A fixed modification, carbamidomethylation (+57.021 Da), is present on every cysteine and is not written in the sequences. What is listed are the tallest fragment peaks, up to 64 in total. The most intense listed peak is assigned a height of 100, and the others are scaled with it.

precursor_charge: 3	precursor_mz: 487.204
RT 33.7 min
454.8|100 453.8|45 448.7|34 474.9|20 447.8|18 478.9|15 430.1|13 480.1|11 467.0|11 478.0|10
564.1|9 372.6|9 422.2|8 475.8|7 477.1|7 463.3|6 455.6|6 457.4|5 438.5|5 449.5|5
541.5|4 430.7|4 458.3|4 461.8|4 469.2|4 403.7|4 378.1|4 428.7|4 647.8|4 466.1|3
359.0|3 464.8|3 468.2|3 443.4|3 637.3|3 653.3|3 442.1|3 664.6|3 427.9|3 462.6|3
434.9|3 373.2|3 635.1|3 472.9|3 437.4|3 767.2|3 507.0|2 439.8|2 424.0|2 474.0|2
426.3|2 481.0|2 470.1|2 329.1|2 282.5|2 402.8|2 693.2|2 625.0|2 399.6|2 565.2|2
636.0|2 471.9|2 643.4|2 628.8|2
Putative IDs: {"KLNS[Phospho]DEEGESSGK": 0.95}
Chemical formula: C54H91N16O29P; Calculated mass: 1458.5875 Da; Protein match: RNA polymerase-associated protein LEO1 (Leo1, Q5XJE5); Protein positions: 628-640; Taxon: Mus musculus; Measured neutral mass: 1458.590 Da; Order not shown by the fragments: K1-E7, G8-E9, S10-K13
Fragment assignments: 378.1: y4, 448.7: b7++, 454.8: parent-H3PO4+++, 564.1: y6, 565.2: y6 isotope

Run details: The specimen is from Mus musculus. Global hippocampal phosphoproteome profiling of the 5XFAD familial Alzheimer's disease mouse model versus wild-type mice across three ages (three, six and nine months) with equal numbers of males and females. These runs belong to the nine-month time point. Sample conditions: material: hippocampus; time: 9 months of age; extract: TiO2-enriched phosphopeptides. enzyme=trypsin. Setup: LTQ Orbitrap Elite, CID. Fragments were measured at unit resolution, so match them within 0.5 m/z.